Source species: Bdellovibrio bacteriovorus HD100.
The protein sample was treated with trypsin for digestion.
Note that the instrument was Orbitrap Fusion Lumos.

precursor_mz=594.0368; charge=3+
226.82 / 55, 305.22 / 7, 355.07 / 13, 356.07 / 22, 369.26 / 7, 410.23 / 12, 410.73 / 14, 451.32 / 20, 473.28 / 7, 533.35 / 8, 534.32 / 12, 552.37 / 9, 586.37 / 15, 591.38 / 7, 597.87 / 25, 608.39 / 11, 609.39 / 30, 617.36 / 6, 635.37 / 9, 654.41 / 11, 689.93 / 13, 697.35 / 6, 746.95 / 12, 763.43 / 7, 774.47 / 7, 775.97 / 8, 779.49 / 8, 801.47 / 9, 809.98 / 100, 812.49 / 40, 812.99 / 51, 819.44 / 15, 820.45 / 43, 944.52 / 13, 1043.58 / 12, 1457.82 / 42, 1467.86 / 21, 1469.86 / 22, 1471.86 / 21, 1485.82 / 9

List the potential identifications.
{"[TMTpro]-K[TMTpro]VTQEIANIR": "very high, 99%"}

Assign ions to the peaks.
597.87 b5 2+, 586.37 y5, 944.52 y8, 689.93 b7 2+, 746.95 b8 2+, 1043.58 y9, 654.41 b6 2+, 533.35 b4 2+, 305.22 cleaved tag, 369.26 b1 2+, 473.28 y4
Probably mixed in: [TMTpro]-GTATQGIAGIGTK[TMTpro]/3 at m/z 595.02, with 451.32 y1, 534.32 b3, 552.37 y2, 609.39 y3, 635.37 b4, 763.43 b5, 779.49 y5, 820.45 b6